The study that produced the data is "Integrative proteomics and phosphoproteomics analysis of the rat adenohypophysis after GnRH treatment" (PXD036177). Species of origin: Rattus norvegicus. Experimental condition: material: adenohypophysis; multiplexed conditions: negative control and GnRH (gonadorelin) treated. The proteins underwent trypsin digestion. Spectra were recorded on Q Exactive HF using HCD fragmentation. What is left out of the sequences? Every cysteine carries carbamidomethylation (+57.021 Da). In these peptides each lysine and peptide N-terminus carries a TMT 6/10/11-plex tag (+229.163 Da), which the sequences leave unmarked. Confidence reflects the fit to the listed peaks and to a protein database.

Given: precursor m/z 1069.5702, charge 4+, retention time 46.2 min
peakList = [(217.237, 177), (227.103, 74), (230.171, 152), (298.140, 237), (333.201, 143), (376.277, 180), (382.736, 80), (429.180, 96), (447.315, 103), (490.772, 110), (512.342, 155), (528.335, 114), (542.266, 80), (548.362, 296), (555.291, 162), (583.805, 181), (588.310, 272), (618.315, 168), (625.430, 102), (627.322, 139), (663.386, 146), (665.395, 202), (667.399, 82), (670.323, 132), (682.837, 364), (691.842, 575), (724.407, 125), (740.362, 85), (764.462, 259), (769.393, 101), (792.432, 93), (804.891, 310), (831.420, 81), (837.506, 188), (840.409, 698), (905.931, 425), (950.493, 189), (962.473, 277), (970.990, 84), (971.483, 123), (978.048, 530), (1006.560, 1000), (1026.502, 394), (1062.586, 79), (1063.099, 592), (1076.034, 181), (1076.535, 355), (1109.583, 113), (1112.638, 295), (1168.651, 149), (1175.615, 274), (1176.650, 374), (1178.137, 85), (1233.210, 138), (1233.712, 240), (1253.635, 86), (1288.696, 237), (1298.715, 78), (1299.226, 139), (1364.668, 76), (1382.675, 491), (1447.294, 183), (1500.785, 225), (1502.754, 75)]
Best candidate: AQVHVSEEGSEPEAMLQVLGPKPDLPQGTEDTAK (confident)
Mods: only the fixed ones; Elemental formula: C177[13C]12H307N44[15N]3O62S; Precursor error: +3.9 ppm; Bond coverage: 26 of 33; Observed mass: 4274.252 Da; Order not shown by the fragments: A1-V3, S6-E7, P21-K22, P23-D24, P26-Q27, G28-T29
Ions assigned:
1006.56 → y15++
840.41 → b14++
1063.10 → y16++
691.84 → b11++
978.05 → y14++
1382.68 → b11
905.93 → b15++
1026.50 → b17++
682.84 → b11-H2O++
1076.54 → b18++ 13C
804.89 → b13++
548.36 → y3
1112.64 → y17++
962.47 → b16++
1175.62 → y9
588.31 → y9++
764.46 → b5
1233.71 → y19++ 13C
298.14 → internal PEA
1288.70 → y10
1500.79 → y12
665.40 → b4
950.49 → y7
1447.29 → y23++
583.81 → b9++
1076.03 → b18++
376.28 → y1
618.32 → b10-H2O++
555.29 → b8++
512.34 → internal GPK
230.17 → intact tag
663.39 → y4
333.20 → b4++
627.32 → b10++
1233.21 → y19++
670.32 → internal PEAMLQ
528.34 → b3
1109.58 → b8
490.77 → b7++
447.32 → y2
429.18 → internal PEAM
792.43 → y5
1253.64 → b10
740.36 → b12++
667.40 → internal PKPD
382.74 → b5++
542.27 → internal PEAML
1364.67 → b11-H2O
227.10 → internal EP